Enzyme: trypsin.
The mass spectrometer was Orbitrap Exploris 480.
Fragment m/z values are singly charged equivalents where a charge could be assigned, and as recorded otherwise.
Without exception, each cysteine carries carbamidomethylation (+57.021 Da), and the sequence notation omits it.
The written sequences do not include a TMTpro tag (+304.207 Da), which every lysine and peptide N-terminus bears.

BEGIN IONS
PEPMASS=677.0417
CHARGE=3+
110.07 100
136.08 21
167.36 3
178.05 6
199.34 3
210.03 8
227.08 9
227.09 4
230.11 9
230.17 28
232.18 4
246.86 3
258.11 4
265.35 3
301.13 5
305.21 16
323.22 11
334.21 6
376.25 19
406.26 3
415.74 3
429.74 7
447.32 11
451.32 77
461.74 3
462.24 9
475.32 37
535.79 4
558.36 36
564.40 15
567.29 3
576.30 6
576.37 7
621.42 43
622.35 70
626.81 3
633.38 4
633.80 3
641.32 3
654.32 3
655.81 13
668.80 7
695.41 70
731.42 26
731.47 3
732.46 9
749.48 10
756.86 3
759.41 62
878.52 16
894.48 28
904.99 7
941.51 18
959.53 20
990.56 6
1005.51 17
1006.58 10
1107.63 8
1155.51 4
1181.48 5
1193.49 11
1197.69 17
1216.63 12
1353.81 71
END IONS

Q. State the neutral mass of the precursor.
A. 2028.103 Da, from (m/z − 1.00728) × 3.

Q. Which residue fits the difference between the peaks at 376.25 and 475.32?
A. Gap: 99.07 | Match: valine (V) | Residue mass: 99.07

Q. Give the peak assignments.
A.
- 451.32: y1 +K
- 564.40: y2 +I
- 621.42: y3 +G
- 749.48: y4 +Q
- 878.52: y5 +E
- 1006.58: y6 +Q
- 1107.63: y7 +T
- 376.25: b1 +A
- 475.32: b2 +V
- 622.35: b3 +M[Oxidation]
- 759.41: b4 +H
- 461.74: b5++ +Y
- 576.30: b7++ +TQ
- 731.47: y4-H2O
- 732.46: y4-NH3
- 558.36: b3-CH4SO
- 695.41: b4-CH4SO
- 959.53: b6-CH4SO
- 1005.51: b6-H2O
- 567.29: b7-H2O++
- 1216.63: b8-CH4SO
- 447.32: a2
- 731.42: a4
- 230.11: int. TQ
- 258.11: int. QE
- 301.13: int. HY
- 110.07: immonium H
- 136.08: immonium Y
- 305.21: whole tag

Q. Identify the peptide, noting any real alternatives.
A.
1. AVM[Oxidation]HYTQEQGIK (prob. 99%)

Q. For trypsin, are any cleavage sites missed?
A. The peptide contains none.